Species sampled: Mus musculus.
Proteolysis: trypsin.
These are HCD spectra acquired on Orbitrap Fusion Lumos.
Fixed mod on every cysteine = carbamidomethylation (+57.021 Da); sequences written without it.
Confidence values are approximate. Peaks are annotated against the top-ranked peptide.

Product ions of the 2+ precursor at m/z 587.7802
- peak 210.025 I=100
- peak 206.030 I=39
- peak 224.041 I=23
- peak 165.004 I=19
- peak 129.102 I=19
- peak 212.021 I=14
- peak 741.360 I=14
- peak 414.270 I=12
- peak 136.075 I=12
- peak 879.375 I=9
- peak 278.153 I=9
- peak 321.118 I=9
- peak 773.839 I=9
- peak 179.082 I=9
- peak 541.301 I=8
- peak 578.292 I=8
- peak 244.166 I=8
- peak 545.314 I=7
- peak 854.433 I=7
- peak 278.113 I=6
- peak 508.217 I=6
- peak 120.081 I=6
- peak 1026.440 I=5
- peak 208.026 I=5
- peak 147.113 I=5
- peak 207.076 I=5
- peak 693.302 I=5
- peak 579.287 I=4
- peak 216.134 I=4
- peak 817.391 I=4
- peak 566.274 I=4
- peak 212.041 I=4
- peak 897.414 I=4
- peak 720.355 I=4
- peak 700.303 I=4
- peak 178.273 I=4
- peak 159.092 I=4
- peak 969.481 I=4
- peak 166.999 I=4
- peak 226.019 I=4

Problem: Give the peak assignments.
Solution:
m/z 147.113: y1
m/z 278.153: y2
m/z 578.292: y5
m/z 741.360: y6
m/z 854.433: y7
m/z 207.076: b1
m/z 321.118: b2
m/z 897.414: b7
m/z 129.102: y1-H2O
m/z 179.082: a1
m/z 136.075: Y immonium

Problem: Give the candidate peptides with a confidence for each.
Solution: (+43.01)-YNLYGKDMK (85%) / other (15%)

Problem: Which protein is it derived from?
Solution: Glutathione S-transferase A3 (Gsta3, P30115), residues 79 to 87.

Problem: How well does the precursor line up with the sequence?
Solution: The expected m/z is 587.7817, making the error -2.6 ppm.

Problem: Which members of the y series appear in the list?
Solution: y1, y2, y5, y6 and y7.

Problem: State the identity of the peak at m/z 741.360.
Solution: The peak at m/z 741.360 is assigned to y6, which represents the last 6 residues (YGKDMK), charge 1+.